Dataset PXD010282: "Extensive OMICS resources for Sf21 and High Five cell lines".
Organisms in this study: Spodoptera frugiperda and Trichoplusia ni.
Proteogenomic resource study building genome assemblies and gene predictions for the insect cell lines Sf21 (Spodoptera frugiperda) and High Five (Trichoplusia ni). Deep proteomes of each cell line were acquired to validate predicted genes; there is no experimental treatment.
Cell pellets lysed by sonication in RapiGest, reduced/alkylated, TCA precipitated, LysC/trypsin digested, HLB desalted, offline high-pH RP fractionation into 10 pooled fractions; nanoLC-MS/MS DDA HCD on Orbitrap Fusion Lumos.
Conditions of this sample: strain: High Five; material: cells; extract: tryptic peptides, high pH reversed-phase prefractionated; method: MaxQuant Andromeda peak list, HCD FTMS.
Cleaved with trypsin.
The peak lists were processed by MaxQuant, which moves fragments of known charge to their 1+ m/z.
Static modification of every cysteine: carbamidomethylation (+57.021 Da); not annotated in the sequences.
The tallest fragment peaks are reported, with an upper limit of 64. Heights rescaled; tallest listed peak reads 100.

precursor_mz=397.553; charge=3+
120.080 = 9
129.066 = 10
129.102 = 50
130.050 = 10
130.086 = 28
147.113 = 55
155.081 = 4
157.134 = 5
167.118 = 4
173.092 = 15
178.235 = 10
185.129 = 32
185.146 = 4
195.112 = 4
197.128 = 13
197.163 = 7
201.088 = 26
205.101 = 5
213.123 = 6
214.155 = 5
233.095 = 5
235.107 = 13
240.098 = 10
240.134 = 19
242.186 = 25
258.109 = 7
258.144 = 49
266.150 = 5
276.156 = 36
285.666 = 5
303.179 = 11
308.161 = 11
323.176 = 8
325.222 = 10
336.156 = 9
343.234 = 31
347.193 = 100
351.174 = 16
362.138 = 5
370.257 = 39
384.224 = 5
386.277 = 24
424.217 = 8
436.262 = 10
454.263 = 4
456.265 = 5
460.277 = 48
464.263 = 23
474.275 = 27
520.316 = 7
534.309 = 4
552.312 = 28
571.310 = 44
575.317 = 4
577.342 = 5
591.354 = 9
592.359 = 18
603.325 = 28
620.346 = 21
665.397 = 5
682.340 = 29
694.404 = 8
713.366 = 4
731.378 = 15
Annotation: 129.10 = y1-H2O | 130.09 = y1-NH3 | 147.11 = y1 | 157.13 = IA-CO internal | 173.09 = AE-CO internal | 185.13 = IA internal | 201.09 = AE internal | 205.10 = TM-CO internal | 233.10 = TM internal | 240.10 = EQ-H2O internal | 242.19 = b2 | 258.11 = EQ internal | 258.14 = y2-H2O | 276.16 = y2 | 285.67 = y5-H2O++ | 325.22 = b3-H2O | 343.23 = b3 | 347.19 = y3 | 362.14 = TME internal | 456.27 = b4-H2O | 460.28 = y4 | 474.28 = b4 | 571.31 = y5-NH3 | 713.37 = b6-H2O | 731.38 = b6
Peptide matches:
- KLTMEQIAEK	99%
Modified residues: none
Molecular formula: C51H91N13O17S
Share of listed intensity explained: 58%
Bonds covered: 7 of 9
Order taken from the database: K1-L2, E5-Q6